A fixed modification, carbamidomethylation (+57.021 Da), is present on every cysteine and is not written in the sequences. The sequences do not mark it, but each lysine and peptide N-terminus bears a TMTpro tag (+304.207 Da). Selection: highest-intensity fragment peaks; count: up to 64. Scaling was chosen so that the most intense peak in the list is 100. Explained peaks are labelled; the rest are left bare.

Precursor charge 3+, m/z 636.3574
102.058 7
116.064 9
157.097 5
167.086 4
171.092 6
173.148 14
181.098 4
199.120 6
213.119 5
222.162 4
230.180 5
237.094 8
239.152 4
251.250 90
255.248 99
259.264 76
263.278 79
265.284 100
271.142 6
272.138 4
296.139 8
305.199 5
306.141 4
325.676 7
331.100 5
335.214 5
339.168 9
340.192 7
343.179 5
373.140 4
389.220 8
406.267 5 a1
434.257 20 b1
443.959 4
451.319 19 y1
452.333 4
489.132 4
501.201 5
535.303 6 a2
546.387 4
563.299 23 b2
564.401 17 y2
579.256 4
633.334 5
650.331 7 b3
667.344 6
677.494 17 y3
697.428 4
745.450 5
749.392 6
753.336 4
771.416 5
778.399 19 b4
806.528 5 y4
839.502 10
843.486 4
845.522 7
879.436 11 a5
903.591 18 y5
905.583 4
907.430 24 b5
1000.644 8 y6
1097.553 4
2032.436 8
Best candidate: EESQEPPELLK
Probability: 99%
Modifications: only the fixed ones
Molecular formula: C72[13C]14H141N15[15N]4O28
Backbone bonds with an ion: 10 of 10
Measured neutral mass: 1906.050 Da
Termini: one end was not made by the enzyme

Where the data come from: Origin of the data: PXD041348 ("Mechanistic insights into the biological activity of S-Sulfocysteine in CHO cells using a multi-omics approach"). The sample analysed here came from Cricetulus griseus. Conditions of this sample: run type: fraction series; strain: CHO-K1 GS; material: cells; extract: tryptic peptides, high pH reversed-phase fraction; fraction: fraction 1. Digestion: trypsin. The measurements were made on timsTOF Pro.